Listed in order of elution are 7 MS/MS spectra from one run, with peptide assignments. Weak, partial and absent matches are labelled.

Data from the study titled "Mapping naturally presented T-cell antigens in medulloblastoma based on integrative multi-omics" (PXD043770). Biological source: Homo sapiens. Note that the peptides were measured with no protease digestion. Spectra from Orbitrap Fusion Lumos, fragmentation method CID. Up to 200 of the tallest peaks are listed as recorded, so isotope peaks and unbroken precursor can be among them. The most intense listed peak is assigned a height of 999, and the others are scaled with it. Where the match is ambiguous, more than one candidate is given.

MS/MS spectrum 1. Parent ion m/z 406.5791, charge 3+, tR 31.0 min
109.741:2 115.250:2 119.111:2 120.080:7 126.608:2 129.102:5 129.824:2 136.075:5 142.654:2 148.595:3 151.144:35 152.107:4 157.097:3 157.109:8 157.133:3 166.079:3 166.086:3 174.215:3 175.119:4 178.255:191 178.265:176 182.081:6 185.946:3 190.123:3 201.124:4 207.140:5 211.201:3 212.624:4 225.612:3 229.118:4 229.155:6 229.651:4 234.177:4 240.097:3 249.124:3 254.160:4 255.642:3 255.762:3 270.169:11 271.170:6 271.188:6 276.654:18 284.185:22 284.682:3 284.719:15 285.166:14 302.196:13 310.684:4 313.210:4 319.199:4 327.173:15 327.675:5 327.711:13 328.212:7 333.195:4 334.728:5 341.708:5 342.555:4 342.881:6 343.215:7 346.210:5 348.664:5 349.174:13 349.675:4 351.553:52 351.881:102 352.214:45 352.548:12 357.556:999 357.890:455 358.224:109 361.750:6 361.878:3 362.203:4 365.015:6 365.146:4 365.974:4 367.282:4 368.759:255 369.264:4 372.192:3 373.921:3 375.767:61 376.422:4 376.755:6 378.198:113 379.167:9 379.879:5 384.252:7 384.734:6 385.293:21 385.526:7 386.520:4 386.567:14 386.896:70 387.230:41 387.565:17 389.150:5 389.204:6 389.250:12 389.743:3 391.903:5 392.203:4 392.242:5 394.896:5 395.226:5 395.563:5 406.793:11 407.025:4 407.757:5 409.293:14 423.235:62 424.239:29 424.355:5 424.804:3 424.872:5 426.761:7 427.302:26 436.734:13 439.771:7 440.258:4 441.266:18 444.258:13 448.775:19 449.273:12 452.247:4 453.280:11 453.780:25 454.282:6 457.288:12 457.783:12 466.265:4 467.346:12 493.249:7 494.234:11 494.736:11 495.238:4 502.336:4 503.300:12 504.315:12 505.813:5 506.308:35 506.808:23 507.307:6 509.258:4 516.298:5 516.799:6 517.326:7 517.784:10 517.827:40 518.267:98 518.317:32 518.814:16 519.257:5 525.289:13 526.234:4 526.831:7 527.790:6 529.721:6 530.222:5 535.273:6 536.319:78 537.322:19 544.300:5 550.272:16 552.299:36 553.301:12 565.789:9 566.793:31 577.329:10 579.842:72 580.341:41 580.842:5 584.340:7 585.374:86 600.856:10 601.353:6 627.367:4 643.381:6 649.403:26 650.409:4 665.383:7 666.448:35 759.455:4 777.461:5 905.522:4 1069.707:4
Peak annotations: none made
Interpretation: unknown

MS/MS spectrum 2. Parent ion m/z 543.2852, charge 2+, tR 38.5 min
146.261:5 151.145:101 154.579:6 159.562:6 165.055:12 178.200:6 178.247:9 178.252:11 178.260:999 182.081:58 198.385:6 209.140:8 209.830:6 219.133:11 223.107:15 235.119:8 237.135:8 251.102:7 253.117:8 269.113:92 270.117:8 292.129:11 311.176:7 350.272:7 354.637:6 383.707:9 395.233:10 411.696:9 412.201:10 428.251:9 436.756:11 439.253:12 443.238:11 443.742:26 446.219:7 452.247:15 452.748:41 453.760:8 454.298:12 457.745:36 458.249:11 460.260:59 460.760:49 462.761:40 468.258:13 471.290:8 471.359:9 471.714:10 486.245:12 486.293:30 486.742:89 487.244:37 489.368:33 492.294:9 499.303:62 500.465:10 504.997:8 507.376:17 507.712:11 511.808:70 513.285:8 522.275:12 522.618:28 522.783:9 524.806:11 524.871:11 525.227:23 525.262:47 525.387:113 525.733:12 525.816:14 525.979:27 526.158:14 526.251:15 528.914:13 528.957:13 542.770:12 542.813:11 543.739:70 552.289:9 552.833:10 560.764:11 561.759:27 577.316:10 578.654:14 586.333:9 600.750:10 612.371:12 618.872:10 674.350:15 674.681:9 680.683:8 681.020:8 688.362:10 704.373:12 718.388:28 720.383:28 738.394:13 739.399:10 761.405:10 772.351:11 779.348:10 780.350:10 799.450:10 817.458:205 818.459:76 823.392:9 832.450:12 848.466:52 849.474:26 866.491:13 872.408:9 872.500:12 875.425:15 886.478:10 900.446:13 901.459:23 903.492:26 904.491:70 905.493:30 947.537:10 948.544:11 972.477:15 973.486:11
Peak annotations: y(1) at 182.081; y(2)-H2O at 251.102; y(2) at 269.113; y(2) iso1 at 270.117; b(8)-H2O(2+) at 443.742; b(8)(2+) at 452.748; y(8)(2+) at 486.742; y(8)(2+) iso1 at 487.244; PTRSYV internal at 704.373; b(6) at 718.388; b(7)-H2O at 799.450; b(7) at 817.458; b(7) iso1 at 818.459; y(7) at 875.425; b(8)-H2O at 886.478; b(8) at 904.491; b(8) iso1 at 905.493; y(8) at 972.477; y(8) iso1 at 973.486
Interpretation: IPTRSYVSY, 0.90
Theoretical neutral mass: 1084.5553 Da | Explained intensity: 23% | Taxon: Homo sapiens

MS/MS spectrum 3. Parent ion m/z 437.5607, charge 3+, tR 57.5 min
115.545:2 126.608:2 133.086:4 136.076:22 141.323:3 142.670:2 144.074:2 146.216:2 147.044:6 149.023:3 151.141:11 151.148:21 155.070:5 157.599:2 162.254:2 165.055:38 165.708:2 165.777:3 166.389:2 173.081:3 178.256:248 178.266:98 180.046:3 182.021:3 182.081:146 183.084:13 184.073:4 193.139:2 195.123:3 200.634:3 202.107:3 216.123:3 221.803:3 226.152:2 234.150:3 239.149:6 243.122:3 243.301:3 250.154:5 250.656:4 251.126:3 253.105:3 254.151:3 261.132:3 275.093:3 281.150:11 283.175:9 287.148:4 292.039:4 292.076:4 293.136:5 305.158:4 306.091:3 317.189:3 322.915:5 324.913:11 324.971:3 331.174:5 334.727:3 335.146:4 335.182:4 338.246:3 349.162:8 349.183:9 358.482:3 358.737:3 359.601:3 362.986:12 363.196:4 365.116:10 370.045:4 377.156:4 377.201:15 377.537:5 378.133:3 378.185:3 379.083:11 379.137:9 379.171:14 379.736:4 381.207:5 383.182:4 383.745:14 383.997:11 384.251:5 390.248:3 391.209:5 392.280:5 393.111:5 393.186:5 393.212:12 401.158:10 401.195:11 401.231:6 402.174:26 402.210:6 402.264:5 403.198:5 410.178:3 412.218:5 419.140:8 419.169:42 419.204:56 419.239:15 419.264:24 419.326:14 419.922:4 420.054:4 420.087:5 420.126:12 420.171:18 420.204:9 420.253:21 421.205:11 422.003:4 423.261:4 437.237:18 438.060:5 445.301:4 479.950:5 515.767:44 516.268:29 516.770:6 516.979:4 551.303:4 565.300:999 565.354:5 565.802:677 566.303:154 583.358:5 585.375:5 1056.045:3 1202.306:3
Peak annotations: none made
Interpretation: unidentified

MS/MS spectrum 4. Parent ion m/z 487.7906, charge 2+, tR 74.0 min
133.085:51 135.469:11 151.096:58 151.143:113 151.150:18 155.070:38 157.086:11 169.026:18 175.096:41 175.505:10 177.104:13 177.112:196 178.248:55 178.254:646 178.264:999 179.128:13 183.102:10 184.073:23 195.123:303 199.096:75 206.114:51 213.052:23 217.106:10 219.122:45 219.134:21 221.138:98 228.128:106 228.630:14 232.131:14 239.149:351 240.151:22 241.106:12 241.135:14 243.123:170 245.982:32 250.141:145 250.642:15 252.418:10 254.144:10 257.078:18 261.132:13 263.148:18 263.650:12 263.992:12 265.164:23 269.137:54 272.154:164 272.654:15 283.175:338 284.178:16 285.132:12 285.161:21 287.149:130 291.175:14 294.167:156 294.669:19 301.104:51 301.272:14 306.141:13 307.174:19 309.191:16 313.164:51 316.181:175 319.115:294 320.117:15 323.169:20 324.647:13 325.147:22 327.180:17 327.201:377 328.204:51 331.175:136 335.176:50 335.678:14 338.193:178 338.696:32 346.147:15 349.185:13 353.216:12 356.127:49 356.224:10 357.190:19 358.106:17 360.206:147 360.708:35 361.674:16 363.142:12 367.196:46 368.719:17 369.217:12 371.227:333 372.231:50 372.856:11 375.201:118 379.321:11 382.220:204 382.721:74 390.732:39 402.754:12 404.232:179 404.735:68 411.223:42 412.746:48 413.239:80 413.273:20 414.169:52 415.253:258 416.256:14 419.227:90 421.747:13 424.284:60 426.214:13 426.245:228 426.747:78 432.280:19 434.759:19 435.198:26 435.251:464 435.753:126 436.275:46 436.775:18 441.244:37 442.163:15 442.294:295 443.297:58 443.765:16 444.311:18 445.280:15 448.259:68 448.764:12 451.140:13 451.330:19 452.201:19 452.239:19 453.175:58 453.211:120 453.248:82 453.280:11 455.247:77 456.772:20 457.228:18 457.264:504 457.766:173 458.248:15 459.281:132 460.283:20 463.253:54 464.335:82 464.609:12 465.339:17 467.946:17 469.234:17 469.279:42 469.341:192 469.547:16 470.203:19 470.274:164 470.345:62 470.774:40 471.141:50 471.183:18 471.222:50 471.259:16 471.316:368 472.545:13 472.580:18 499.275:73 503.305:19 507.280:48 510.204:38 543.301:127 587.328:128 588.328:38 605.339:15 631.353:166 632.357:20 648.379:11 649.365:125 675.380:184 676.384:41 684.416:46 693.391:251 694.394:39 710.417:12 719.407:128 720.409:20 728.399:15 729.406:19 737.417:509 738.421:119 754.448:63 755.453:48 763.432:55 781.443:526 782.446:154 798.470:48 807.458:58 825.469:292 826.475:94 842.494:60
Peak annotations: none made
Interpretation: no reliable match

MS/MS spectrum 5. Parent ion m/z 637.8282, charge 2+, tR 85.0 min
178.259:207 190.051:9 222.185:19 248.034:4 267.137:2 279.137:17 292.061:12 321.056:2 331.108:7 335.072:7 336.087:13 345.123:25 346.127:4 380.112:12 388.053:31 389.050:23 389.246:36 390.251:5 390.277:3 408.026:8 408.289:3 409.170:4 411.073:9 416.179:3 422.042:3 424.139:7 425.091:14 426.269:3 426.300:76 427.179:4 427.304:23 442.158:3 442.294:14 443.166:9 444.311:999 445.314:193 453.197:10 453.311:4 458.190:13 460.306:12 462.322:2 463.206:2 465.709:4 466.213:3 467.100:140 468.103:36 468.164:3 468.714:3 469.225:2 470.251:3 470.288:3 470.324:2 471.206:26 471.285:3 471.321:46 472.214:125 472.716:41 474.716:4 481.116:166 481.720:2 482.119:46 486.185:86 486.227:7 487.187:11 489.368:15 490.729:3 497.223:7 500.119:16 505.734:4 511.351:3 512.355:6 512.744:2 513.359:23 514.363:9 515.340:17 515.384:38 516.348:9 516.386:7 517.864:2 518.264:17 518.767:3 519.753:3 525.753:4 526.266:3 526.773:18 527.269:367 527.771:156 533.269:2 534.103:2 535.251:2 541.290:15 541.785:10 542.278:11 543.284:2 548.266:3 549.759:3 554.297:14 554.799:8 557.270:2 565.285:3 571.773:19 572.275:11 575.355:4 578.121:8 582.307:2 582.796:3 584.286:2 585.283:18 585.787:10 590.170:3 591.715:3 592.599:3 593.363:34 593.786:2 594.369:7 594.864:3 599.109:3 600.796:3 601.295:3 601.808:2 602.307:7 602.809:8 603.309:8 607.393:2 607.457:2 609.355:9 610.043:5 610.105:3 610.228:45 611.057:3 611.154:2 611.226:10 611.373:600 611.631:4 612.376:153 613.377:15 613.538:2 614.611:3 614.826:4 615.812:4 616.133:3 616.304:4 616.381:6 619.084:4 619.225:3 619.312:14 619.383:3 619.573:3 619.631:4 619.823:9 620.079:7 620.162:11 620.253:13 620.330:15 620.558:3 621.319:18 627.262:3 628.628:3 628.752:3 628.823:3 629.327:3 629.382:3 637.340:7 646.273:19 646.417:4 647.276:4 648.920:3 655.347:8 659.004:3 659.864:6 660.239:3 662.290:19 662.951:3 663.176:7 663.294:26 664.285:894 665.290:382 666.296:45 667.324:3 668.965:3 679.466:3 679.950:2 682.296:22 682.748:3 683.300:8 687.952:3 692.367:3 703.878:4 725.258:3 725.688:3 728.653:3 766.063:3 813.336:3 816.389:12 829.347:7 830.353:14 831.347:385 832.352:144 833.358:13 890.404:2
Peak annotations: none made
Interpretation: no peptide assigned

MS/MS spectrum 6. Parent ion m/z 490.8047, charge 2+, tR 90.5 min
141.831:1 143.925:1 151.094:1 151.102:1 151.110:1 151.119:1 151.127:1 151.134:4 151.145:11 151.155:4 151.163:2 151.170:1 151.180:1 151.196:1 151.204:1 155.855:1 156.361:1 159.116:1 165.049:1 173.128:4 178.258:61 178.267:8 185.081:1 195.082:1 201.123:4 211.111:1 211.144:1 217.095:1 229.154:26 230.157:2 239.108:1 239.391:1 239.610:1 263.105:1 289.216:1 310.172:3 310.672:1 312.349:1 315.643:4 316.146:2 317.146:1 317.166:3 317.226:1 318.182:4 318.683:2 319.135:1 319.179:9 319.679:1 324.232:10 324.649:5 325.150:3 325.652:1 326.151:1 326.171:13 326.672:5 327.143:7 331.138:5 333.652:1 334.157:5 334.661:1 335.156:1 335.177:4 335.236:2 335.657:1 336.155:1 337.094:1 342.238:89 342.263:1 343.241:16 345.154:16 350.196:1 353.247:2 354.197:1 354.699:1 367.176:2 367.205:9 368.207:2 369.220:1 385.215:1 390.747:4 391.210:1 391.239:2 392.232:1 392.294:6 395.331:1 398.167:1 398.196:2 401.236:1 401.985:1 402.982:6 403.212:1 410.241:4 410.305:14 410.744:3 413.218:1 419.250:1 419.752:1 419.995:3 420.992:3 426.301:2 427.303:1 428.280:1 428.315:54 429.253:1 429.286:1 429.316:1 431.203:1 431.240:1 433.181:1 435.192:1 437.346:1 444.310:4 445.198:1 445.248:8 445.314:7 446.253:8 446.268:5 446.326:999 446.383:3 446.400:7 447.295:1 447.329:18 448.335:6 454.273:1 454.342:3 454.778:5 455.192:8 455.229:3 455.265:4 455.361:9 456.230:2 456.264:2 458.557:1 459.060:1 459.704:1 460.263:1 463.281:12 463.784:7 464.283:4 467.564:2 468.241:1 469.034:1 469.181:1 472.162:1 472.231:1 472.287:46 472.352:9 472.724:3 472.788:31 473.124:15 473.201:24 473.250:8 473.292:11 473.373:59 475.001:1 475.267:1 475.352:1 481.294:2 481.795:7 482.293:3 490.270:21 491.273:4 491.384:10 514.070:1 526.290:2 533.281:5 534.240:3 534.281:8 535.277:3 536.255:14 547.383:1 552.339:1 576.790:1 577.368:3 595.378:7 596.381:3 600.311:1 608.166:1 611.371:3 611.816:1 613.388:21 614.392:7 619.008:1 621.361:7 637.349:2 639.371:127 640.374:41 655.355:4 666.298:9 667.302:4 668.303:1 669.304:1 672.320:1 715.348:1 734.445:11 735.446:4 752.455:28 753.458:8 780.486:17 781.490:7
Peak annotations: none made
Interpretation: no peptide assigned

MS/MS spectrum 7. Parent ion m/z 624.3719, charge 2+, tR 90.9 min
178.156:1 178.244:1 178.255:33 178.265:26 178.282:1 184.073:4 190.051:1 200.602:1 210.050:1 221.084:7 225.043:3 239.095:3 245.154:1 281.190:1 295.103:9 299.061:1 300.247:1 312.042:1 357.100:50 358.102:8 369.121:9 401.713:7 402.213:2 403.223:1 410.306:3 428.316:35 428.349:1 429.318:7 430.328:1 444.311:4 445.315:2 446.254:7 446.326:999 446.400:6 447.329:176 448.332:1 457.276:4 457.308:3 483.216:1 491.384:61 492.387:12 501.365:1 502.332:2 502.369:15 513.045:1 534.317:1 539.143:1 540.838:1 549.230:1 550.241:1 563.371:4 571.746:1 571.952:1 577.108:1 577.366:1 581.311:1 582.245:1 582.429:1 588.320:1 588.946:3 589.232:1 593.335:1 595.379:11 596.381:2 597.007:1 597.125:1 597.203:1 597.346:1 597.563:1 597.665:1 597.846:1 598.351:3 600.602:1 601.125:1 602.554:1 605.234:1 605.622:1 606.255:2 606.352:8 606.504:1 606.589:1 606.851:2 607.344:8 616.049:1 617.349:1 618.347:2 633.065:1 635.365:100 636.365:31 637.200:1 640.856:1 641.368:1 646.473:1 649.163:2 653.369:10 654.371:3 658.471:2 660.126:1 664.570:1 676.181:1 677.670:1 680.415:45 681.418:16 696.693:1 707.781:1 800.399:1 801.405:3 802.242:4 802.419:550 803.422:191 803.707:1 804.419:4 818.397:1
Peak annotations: none made
Interpretation: none found